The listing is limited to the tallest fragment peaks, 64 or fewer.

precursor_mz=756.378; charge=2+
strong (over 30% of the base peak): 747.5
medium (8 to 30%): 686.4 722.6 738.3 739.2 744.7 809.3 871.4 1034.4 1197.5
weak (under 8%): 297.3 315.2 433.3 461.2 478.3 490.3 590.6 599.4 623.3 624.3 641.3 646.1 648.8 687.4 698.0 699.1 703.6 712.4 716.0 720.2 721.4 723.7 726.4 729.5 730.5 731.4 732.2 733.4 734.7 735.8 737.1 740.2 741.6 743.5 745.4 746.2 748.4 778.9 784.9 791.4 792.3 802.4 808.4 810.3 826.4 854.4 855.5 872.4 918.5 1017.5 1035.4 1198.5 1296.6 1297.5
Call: QSVYYNAPVSNAAK
Estimated probability: 0.90
Modified residues: none
Chemical formula: C67H102N18O22
Calculated mass: 1510.7416 Da
Share of listed intensity explained: 70%
Bonds covered: 6 of 13
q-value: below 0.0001
From protein: SH2 domain-containing protein (A0A8W8HPB3)
Protein positions: 428-441
Peak labels:
490.3	y5
686.4	y7 +PV
871.4	y9 +NA
1034.4	y10 +Y
1197.5	y11 +Y
599.4	y11^2+
1296.6	y12 +V
648.8	y12^2+
315.2	b3 +QSV
641.3	b5 +YY
826.4	b7 +NA
1017.5	y10-17
461.2	b4-17
623.3	b5-18
624.3	b5-17
738.3	b6-17
808.4	b7-18
809.3	b7-17
747.5	p-18^2+
687.4	y7 M+1
810.3	b7-17 M+1
872.4	y9 M+1
1035.4	y10 M+1
1198.5	y11 M+1
1297.5	y12 M+1

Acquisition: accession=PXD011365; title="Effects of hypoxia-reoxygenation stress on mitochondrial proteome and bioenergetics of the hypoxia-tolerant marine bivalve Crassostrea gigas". Sample species: Magallana gigas. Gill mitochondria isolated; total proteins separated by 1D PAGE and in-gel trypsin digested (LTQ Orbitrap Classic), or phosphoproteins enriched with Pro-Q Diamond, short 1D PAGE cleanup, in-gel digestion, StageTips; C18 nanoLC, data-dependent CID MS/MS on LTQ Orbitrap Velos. Sample details: material: gill mitochondria; extract: phosphoprotein-enriched mitochondrial proteins. The peptides result from digestion with trypsin. Fragment masses are of low resolution, good to about 0.5 m/z.